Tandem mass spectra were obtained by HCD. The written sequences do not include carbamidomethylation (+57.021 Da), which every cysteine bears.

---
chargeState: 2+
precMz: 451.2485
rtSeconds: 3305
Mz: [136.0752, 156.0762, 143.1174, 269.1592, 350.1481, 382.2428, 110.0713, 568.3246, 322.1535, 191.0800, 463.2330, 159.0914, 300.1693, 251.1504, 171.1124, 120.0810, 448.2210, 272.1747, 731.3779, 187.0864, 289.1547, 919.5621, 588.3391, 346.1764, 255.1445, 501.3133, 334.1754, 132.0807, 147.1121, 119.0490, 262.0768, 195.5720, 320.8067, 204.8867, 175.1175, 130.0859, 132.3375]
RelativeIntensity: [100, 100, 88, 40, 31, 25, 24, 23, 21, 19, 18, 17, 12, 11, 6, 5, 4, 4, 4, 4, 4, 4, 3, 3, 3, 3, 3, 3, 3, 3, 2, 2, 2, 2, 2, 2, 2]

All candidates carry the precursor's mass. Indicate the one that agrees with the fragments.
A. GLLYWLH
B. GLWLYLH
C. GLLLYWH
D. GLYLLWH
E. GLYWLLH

E, GLYWLLH. Matches among the b and y ions: 4 for A, 4 for B, 3 for C, 5 for D and 7 for E.

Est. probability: 0.98
Peak labels:
- 110.0713: imm. H
- 136.0752: imm. Y
- 143.1174: a2
- 156.0762: y1
- 159.0914: imm. W
- 171.1124: b2
- 251.1504: y2-H2O
- 269.1592: y2
- 272.1747: internal WL-CO
- 300.1693: internal WL
- 322.1535: internal YW-CO
- 334.1754: b3
- 350.1481: internal YW
- 382.2428: y3
- 463.2330: internal LYW
- 568.3246: y4
- 731.3779: y5